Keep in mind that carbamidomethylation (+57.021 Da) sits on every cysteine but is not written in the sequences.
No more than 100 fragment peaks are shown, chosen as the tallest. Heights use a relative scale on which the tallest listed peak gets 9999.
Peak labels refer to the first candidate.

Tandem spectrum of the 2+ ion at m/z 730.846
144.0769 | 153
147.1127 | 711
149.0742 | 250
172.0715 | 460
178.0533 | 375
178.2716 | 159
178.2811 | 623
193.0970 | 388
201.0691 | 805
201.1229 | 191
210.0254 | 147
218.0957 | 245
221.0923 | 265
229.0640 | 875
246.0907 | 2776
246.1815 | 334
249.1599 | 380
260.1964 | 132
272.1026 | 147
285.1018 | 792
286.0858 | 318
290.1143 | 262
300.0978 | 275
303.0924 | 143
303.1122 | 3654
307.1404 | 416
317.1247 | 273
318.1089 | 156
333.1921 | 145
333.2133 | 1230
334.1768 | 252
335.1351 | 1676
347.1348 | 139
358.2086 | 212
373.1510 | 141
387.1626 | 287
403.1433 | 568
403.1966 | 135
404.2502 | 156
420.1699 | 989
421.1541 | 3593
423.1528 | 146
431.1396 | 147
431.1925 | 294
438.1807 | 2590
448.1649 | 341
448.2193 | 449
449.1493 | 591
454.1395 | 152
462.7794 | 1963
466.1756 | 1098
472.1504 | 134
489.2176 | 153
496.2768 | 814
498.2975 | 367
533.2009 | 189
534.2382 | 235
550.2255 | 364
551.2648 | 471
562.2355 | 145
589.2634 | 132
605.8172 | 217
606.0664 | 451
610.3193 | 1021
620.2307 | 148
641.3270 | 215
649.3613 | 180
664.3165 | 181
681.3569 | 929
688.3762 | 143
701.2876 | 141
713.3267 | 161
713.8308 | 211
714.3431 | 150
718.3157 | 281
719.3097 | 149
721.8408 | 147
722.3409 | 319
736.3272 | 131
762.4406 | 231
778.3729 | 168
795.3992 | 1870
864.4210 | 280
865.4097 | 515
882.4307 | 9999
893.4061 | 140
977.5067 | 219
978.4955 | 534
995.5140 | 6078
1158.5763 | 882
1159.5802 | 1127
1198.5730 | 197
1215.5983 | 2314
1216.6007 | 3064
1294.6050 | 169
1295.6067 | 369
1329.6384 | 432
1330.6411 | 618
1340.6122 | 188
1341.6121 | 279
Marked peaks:
* 144.0769 = int NG-CO
* 147.1127 = y1+
* 172.0715 = int NG
* 193.0970 = int GY-CO
* 201.1229 = int IS
* 218.0957 = a2+
* 221.0923 = int GY
* 229.0640 = b2-NH3+
* 246.0907 = b2+
* 246.1815 = y2+
* 285.1018 = b3-H2O+
* 286.0858 = b3-NH3+
* 303.1122 = b3+
* 333.2133 = y3+
* 334.1768 = int GYI
* 335.1351 = int NGY
* 387.1626 = int SNAN
* 438.1807 = a4+
* 448.1649 = b4-H2O+
* 448.2193 = int NGYI
* 449.1493 = b4-NH3+
* 466.1756 = b4+
* 496.2768 = y4+
* 562.2355 = b5-NH3+
* 610.3193 = y5+
* 681.3569 = y6+
* 721.8408 = parent-H2O++
* 778.3729 = y7-NH3+
* 795.3992 = y7+
* 864.4210 = y8-H2O+
* 865.4097 = y8-NH3+
* 882.4307 = y8+
* 977.5067 = y9-H2O+
* 978.4955 = y9-NH3+
* 995.5140 = y9+
* 1158.5763 = y10+
* 1159.5802 = y10+ isotope
* 1198.5730 = y11-NH3+
* 1215.5983 = y11+
* 1216.6007 = y11+ isotope
* 1329.6384 = y12+
* 1330.6411 = y12+ isotope
Ranking: {"MNGYISNANYSVK": "confident"}
PTMs: none; Chemical formula: C63H97N17O21S; Calculated monoisotopic mass: 1459.6766 Da; Intensity explained: 72%; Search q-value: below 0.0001; Neutral mass: 1459.677 Da; Order taken from the database: none

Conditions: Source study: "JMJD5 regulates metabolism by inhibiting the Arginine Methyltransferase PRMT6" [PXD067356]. The study covers Homo sapiens and Mus musculus. Sample conditions: genotype: JMJD5 wild type. Protein digestion was performed with trypsin. Which instrument and fragmentation? Orbitrap Fusion Lumos and HCD.